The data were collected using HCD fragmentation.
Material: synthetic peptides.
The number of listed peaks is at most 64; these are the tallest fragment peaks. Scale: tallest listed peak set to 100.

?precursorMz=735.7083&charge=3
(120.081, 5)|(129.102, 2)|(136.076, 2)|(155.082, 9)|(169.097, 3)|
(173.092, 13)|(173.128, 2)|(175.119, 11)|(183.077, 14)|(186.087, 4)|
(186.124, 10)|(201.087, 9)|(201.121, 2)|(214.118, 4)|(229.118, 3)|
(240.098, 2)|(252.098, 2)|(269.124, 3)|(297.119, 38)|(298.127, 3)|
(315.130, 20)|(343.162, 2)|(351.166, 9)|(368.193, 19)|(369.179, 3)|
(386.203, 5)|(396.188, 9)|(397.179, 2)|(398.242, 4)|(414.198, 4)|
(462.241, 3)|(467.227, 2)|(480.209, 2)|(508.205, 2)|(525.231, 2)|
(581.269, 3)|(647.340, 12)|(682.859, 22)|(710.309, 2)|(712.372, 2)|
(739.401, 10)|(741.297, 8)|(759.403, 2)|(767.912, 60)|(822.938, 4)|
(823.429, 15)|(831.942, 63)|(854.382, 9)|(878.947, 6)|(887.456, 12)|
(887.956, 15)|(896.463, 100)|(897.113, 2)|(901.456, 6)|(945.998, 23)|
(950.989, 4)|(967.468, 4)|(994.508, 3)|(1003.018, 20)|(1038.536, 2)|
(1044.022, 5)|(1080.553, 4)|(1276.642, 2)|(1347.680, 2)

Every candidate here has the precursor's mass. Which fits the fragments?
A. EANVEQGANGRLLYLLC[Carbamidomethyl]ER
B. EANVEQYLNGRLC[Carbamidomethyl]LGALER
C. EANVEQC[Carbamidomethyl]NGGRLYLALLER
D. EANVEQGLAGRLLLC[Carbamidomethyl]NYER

D

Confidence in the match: 99%
Assignments:
- 136.076: imm Y
- 173.092: a(2)
- 175.119: y(1)
- 183.077: b(2)-H2O
- 186.087: int. AN
- 186.124: int. NV-CO
- 201.087: b(2)
- 214.118: int. NV
- 229.118: int. VE
- 297.119: b(3)-H2O
- 315.130: b(3)
- 343.162: int. NVE
- 386.203: a(4)
- 396.188: b(4)-H2O
- 414.198: b(4)
- 467.227: y(3)
- 525.231: b(5)-H2O
- 581.269: y(4)
- 647.340: y(10)^2
- 682.859: y(11)^2
- 710.309: b(7)-H2O
- 739.401: y(12)^2
- 741.297: y(5)
- 759.403: y(13)-NH3^2
- 767.912: y(13)^2
- 822.938: y(14)-H2O^2
- 823.429: y(14)-NH3^2
- 831.942: y(14)^2
- 854.382: y(6)
- 887.456: y(15)-H2O^2
- 887.956: y(15)-NH3^2
- 896.463: y(15)^2
- 945.998: y(16)^2
- 967.468: y(7)
- 994.508: y(17)-NH3^2
- 1003.018: y(17)^2
- 1038.536: y(18)^2
- 1080.553: y(8)
- 1276.642: y(10)-NH3
- 1347.680: y(11)-NH3